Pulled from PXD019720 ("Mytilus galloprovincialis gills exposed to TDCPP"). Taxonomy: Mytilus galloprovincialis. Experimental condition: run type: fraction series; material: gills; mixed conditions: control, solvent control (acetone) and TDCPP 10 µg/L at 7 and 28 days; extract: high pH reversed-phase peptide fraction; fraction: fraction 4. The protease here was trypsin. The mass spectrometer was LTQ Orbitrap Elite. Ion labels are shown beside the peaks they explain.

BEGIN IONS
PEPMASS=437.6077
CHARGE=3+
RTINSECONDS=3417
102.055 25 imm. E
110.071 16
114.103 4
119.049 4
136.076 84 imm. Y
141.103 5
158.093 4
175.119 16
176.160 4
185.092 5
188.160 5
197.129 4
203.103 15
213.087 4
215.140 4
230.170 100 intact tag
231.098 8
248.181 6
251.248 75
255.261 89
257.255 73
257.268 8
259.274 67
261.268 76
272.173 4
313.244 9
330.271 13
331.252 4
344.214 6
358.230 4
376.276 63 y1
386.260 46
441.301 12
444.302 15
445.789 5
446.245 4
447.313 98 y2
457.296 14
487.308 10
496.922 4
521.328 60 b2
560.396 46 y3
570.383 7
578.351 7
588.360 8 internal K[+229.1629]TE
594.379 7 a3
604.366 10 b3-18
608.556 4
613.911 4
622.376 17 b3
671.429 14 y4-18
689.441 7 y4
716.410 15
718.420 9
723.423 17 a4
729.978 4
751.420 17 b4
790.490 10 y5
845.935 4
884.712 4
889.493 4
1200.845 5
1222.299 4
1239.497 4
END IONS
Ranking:
#1 YK[+229.1629]TELAK[+229.1629] 99%
Elemental formula: C55[13C]8H105N11[15N]2O16
Precursor mass error: +0.1 ppm
Cleavages seen: 5 of 6